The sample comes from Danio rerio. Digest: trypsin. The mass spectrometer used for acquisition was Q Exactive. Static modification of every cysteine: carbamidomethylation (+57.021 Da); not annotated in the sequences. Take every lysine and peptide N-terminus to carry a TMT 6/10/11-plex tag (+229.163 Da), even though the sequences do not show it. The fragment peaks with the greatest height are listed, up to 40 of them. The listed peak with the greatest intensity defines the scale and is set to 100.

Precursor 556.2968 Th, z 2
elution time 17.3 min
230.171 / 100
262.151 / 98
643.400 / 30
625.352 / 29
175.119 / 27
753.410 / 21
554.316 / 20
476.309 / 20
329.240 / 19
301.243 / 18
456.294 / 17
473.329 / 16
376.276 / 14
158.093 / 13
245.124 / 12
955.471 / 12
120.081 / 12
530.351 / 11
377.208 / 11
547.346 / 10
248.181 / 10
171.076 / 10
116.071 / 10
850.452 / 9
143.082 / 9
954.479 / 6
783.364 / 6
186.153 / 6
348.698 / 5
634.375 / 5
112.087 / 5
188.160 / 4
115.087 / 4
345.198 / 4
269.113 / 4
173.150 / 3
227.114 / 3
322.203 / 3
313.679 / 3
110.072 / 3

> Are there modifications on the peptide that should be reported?
No, nothing to report.

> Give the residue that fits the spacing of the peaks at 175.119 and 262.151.
The residue mass of serine (S) is 87.032, which matches the gap of 87.032.

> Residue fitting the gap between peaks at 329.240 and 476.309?
The residue matching the gap of 147.069 is phenylalanine (F), residue mass 147.068.

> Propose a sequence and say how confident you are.
VFASTDSR
How sure: confident, 99%
Close rivals: nothing close

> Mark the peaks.
230.171 = tag ion, 262.151 = y2, 175.119 = y1, 476.309 = b2, 329.240 = b1, 301.243 = a1, 158.093 = y1-NH3, 245.124 = y2-NH3, 120.081 = immonium F, 547.346 = b3, 850.452 = b6, 783.364 = y7, 634.375 = b4, 112.087 = immonium R-NH3

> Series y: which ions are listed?
y1, y2 and y7.

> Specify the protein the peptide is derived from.
Probable ATP-dependent RNA helicase DDX4 isoform X1 (ddx4, A0AC58GIH0), residues 759 to 766.

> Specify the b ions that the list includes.
b1, b2, b3, b4 and b6.